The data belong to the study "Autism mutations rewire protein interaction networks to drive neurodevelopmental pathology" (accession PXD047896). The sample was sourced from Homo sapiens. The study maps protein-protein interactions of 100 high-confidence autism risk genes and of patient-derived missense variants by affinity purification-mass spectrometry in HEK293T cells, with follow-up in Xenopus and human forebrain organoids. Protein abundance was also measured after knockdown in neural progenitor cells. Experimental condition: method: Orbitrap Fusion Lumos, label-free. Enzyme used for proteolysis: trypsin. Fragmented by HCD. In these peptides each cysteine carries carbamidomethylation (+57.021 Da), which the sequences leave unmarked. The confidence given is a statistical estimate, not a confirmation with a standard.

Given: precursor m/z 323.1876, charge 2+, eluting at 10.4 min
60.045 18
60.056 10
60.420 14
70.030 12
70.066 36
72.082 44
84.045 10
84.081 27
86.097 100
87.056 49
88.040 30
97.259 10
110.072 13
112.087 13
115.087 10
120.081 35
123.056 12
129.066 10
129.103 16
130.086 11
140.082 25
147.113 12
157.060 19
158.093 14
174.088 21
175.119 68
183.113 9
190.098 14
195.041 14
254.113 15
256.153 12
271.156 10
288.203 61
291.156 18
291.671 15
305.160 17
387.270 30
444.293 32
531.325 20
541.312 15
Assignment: SGGGVIR
Posterior probability: 90%
Elemental formula: C26H48N10O9
Monoisotopic mass: 644.3606 Da
Explained intensity: 46%
Bond coverage: 4 of 6
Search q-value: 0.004
Fragment annotation:
60.045 18 a1
60.056 10 unknown
60.420 14 unknown
70.030 12 unknown
70.066 36 unknown
72.082 44 immonium V
84.045 10 unknown
84.081 27 unknown
86.097 100 immonium L/I
87.056 49 unknown
88.040 30 unknown
97.259 10 unknown
110.072 13 unknown
112.087 13 immonium R-17
115.087 10 unknown
120.081 35 unknown
123.056 12 unknown
129.066 10 unknown
129.103 16 unknown
130.086 11 unknown
140.082 25 unknown
147.113 12 unknown
157.060 19 unknown
158.093 14 y1-17
174.088 21 a3
175.119 68 y1
183.113 9 unknown
190.098 14 unknown
195.041 14 unknown
254.113 15 unknown
256.153 12 unknown
271.156 10 y6-17(2+)
288.203 61 y2
291.156 18 unknown
291.671 15 unknown
305.160 17 unknown
387.270 30 y3
444.293 32 y4
531.325 20 unknown
541.312 15 y6-17